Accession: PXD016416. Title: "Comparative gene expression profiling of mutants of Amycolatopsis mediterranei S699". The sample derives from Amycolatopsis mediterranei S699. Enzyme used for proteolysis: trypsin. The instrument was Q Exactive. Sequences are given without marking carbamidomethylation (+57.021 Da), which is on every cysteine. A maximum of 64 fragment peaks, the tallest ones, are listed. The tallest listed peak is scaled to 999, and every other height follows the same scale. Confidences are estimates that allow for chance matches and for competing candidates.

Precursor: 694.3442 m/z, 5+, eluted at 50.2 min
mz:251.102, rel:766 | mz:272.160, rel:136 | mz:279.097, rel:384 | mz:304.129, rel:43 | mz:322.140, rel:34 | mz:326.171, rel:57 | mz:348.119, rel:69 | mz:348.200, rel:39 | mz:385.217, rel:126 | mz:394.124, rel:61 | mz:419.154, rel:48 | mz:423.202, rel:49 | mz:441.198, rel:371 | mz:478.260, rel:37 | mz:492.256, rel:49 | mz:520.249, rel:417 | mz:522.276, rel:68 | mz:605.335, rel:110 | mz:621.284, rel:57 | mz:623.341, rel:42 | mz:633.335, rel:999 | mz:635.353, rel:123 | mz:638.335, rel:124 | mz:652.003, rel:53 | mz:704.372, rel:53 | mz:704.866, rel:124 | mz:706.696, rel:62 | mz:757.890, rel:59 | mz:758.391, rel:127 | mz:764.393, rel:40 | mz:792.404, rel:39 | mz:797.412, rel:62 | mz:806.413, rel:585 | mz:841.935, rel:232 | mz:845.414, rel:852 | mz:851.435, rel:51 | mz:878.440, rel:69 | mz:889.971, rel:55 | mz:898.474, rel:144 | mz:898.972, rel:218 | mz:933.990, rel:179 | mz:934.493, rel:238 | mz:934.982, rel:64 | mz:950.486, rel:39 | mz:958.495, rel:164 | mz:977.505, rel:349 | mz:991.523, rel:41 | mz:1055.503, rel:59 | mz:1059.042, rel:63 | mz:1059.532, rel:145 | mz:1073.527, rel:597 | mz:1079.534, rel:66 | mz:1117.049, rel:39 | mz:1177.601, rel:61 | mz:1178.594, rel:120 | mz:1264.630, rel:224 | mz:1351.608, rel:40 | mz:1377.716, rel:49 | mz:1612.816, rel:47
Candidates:
1. ARYELPDLDYDYSALAPHISGEINELHHTK | 0.99
Precursor error: +1.5 ppm
Explained intensity: 85%
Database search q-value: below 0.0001
From protein: Superoxide dismutase (RAM_43515, A0A9R0P6M6)
Residues: 2-31
Protein's organism: Amycolatopsis mediterranei
Neutral mass: 3466.685 Da
Fragment assignments:
internal YS 251.102
internal SAL 272.160
internal DY 279.097
internal YSA-H2O 304.129
internal YSA 322.140
internal LPD 326.171
internal PHI 348.200
y3+ 385.217
internal DYD 394.124
internal PDLD 441.198
a4+ 492.256
b4+ 520.249
y4+ 522.276
a5+ 605.335
b5+ 633.335
y5+ 635.353
y18+++ 652.003
y13++ 757.890
y6+ 764.393
y14-H2O++ 797.412
y14++ 806.413
y15++ 841.935
b7+ 845.414
y7+ 878.440
y16-NH3++ 889.971
y16++ 898.474
y16++ 13C 898.972
y17++ 933.990
y17++ 13C 934.493
b8+ 958.495
y18++ 977.505
y8+ 991.523
b9-H2O+ 1055.503
y19++ 1059.042
b9+ 1073.527
y10+ 1177.601
y11+ 1264.630
b11+ 1351.608
y12+ 1377.716